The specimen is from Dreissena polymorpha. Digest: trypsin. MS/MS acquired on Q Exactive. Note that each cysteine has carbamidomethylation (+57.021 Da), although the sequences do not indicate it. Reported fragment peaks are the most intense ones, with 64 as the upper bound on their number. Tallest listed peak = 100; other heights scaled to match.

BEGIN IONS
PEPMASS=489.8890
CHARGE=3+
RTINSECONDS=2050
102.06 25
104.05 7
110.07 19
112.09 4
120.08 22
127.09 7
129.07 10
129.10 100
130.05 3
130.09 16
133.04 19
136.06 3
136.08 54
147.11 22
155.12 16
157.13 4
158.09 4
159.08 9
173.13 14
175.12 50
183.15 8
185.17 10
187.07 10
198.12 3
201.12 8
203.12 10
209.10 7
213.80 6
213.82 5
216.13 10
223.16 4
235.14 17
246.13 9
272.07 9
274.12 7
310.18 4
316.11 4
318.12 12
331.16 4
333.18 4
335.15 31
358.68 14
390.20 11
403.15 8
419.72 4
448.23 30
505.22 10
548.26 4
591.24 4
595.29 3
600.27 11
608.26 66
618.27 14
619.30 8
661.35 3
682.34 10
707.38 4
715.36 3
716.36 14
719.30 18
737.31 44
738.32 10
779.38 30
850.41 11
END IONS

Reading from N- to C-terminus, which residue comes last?
R (arginine).

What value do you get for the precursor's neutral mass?
The neutral mass is 1466.645 Da, from (m/z − 1.00728) × 3.

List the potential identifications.
- SKDAESLECLCR: 98%

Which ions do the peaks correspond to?
175.12 y1 +R; 335.15 y2 +C; 448.23 y3 +L; 608.26 y4 +C; 737.31 y5 +E; 216.13 b2 +SK; 331.16 b3 +D; 618.27 b6 +AES; 158.09 y1-NH3; 318.12 y2-NH3; 591.24 y4-NH3; 719.30 y5-H2O; 198.12 b2-H2O; 600.27 b6-H2O; 316.11 int DAE; 403.15 int DAES; 102.06 E immonium; 112.09 R-NH3 immonium; 133.04 C(cam) immonium

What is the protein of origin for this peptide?
Uncharacterized protein (DPMN_123942, A0A9D4JS11), residues 908 to 919.